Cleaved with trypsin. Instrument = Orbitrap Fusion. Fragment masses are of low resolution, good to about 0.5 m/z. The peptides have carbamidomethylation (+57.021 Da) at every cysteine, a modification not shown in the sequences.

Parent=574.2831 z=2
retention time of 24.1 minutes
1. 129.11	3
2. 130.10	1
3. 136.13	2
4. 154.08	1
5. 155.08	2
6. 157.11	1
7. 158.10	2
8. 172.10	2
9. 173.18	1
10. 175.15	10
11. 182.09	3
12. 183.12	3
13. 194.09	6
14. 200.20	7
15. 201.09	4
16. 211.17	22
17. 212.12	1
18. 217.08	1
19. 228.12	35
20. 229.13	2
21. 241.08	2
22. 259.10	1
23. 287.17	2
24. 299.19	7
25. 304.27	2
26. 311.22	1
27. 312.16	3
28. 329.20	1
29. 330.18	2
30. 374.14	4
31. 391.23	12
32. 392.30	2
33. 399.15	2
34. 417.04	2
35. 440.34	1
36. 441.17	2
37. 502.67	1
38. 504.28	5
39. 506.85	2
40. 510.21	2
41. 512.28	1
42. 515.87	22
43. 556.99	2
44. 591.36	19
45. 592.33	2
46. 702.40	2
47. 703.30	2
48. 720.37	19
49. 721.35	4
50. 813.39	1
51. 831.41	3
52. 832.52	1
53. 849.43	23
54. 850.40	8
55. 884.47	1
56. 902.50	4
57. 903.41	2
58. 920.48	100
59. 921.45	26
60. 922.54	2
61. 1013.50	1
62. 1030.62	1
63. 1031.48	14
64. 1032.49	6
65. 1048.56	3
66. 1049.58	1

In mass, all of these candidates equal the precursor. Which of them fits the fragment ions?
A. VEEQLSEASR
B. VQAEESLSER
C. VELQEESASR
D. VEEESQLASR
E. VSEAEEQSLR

B fits best.

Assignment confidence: confident
Fragment matches:
m/z 920.48: y8
m/z 228.12: b2
m/z 921.45: y8 isotope
m/z 849.43: y7
m/z 515.87: y9-H2O++
m/z 211.17: b2-NH3
m/z 720.37: y6
m/z 591.36: y5
m/z 1031.48: y9-NH3
m/z 391.23: y3
m/z 175.15: y1
m/z 850.40: y7 isotope
m/z 299.19: b3
m/z 200.20: a2
m/z 1032.49: y9-NH3 isotope
m/z 504.28: y4
m/z 721.35: y6 isotope
m/z 374.14: y3-NH3
m/z 902.50: y8-H2O
m/z 831.41: y7-H2O
m/z 1048.56: y9
m/z 592.33: y5 isotope
m/z 702.40: y6-H2O
m/z 158.10: y1-NH3
m/z 392.30: y3 isotope
m/z 1049.58: y9 isotope
m/z 832.52: y7-H2O isotope